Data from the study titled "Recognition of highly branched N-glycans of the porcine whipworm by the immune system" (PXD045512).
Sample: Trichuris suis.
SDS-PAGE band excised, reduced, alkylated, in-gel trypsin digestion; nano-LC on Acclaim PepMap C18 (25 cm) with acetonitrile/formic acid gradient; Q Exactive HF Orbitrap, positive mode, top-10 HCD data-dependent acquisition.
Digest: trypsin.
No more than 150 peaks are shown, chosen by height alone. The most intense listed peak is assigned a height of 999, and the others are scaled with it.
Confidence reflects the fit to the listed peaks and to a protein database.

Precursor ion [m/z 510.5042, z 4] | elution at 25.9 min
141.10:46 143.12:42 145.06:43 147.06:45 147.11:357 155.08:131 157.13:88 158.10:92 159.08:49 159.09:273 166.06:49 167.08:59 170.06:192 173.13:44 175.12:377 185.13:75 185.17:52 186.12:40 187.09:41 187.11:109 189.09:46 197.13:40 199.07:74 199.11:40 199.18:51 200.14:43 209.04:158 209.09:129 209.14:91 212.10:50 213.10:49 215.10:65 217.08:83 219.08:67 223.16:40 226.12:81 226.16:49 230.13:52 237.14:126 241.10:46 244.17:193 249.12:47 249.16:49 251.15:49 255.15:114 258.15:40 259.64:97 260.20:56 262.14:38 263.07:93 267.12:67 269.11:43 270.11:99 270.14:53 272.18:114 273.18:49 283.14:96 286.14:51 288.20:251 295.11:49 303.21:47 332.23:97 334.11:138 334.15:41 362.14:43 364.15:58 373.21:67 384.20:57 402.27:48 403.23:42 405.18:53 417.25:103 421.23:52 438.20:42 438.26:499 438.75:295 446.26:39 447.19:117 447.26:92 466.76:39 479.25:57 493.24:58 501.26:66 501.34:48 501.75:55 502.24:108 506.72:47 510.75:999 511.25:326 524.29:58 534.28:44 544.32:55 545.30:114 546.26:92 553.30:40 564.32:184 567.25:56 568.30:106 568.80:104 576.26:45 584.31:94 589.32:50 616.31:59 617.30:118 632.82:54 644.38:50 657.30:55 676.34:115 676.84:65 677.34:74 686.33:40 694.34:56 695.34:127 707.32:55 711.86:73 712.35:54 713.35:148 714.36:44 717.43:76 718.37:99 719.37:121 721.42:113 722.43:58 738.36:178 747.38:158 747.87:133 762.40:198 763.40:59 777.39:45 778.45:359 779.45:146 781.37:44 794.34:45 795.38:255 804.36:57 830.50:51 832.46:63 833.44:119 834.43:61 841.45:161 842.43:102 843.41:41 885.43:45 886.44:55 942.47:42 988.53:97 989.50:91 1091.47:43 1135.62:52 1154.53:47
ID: IAM[Oxidation]DVAASEFFKEHDGKK 99%
Modified residues: oxidation on M3; Molecular formula: C90H139N23O29S; Calculated monoisotopic mass: 2037.9830 Da; Precursor mass error: +2.3 ppm; Share of listed intensity explained: 22%; Bonds covered: 14 of 17; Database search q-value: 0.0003; Order not fixed by the main ion series: I1-A2, M3-D4, G16-K17
Annotation: 147.11 -> y1, 332.23 -> y3, 447.26 -> y4, 584.31 -> y5, 713.35 -> y6, 841.45 -> y7, 421.23 -> y7(2+), 988.53 -> y8, 568.30 -> y9(2+), 632.82 -> y10(2+), 676.34 -> y11(2+), 711.86 -> y12(2+), 747.38 -> y13(2+), 185.13 -> b2, 447.19 -> b4, 546.26 -> b5, 617.30 -> b6, 695.34 -> y6-H2O, 738.36 -> y13-H2O(2+), 553.30 -> b6-CH4SO, 157.13 -> a2, 286.14 -> int DVA, 334.11 -> int AM[Oxidation]D, 362.14 -> int M[Oxidation]DV, 364.15 -> int SEF, 568.80 -> y9(2+) M+1, 676.84 -> y11(2+) M+1, 677.34 -> y11(2+) M+2, 712.35 -> y12(2+) M+1, 714.36 -> y6 M+1, 747.87 -> y13(2+) M+1